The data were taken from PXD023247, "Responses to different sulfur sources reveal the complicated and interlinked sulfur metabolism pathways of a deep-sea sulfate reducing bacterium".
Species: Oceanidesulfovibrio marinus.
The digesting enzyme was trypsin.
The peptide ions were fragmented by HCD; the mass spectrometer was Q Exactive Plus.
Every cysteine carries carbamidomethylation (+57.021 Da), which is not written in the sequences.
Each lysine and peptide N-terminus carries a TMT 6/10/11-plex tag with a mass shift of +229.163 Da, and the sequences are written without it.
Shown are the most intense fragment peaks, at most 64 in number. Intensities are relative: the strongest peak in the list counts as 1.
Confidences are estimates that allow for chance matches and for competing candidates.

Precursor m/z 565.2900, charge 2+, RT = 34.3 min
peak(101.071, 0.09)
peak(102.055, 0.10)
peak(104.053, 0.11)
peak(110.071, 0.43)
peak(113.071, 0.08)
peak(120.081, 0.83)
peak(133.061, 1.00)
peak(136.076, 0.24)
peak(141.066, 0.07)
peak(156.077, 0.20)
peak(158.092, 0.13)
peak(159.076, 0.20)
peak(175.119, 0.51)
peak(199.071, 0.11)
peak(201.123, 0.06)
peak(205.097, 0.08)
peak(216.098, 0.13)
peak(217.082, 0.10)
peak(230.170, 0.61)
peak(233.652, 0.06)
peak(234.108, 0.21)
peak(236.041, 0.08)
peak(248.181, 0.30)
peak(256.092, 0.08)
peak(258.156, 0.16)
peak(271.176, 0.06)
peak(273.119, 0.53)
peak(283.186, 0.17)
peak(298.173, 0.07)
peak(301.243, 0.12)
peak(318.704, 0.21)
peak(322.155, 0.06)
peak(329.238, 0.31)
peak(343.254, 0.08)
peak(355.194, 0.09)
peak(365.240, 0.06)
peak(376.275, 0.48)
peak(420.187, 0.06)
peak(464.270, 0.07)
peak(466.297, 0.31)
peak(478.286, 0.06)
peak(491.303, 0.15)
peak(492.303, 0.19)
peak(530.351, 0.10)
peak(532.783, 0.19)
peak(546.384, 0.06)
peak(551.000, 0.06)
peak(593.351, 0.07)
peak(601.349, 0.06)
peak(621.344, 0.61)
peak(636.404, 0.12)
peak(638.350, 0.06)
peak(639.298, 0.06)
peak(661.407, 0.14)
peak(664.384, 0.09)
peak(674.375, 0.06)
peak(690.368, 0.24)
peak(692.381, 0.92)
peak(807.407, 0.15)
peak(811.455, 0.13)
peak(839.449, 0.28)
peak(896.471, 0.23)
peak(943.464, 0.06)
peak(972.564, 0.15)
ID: VYEAFGTN
Probability correct: 0.99
Other contenders: none
Mods: only the fixed ones; Precursor error: +0.0 ppm; Share of listed intensity explained: 56%; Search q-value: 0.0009; Taxon: Oceanidesulfovibrio marinus; Cleavage: one end was not made by the enzyme; Order not shown by the fragments: none
Marked peaks:
y1	133.06
y2	234.11
b1	329.24
b2	492.30
b3	621.34
b4	692.38
b5	839.45
b6	896.47
y2-H2O	216.10
y2-NH3	217.08
y3-H2O	273.12
y4-H2O	420.19
b4-H2O	674.38
a1	301.24
a3	593.35
a4	664.38
a5	811.46
int GT-H2O	141.07
int GT	159.08
int FG	205.10
E immonium	102.06
F immonium	120.08
Y immonium	136.08
whole tag	230.17